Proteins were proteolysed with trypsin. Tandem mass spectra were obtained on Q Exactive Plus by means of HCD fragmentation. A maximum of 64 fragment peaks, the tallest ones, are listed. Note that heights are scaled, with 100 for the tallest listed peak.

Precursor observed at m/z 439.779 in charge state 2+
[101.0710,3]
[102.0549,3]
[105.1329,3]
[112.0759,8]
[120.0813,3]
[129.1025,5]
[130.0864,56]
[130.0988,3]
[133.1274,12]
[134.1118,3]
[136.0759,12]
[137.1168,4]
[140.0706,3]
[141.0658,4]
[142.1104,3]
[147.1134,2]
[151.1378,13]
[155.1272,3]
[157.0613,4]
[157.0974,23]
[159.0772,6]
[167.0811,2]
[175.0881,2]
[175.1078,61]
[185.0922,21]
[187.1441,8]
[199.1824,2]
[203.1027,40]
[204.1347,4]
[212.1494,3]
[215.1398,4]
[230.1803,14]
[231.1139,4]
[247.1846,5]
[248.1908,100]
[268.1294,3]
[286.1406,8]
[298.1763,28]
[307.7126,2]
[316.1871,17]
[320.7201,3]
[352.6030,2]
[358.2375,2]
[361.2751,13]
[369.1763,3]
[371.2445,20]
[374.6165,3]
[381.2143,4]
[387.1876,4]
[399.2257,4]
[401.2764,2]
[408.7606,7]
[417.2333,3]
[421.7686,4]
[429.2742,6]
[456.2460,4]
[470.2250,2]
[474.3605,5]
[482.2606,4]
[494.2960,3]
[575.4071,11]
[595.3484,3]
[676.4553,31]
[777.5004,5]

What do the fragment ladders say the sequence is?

The precursor appears at m/z 439.779 with charge 2+; its neutral mass is 877.543 Da.

The y ions, taken from the C-terminus, build up from water plus a proton (19.018):
y1 151.1378: +132.1200 = K(+4.03)
y2 248.1908: +97.0530 = P
y3 361.2751: +113.0843 = L/I
y4 474.3605: +113.0854 = L/I
y5 575.4071: +101.0466 = T
y6 676.4553: +101.0482 = T
y7 777.5004: +101.0451 = T
MH+ exceeds the last y ion by 101.05, corresponding to T

This spectrum was matched to TTTTIIPK[Label:2H(4)], which has a computed mass of 877.542 Da. Note that the steps do not separate L from I.

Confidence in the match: firm
Peak assignments:
* 133.1274 = y1-H2O
* 134.1118 = y1-NH3
* 151.1378 = y1
* 175.1078 = a2
* 185.0922 = b2-H2O
* 187.1441 = internal TI-CO
* 203.1027 = b2
* 215.1398 = internal TI
* 230.1803 = y2-H2O
* 248.1908 = y2
* 286.1406 = b3-H2O
* 298.1763 = internal TTI-H2O
* 316.1871 = internal TTI
* 361.2751 = y3
* 387.1876 = b4-H2O
* 417.2333 = internal TTTI
* 429.2742 = internal TTII
* 474.3605 = y4
* 575.4071 = y5
* 676.4553 = y6
* 777.5004 = y7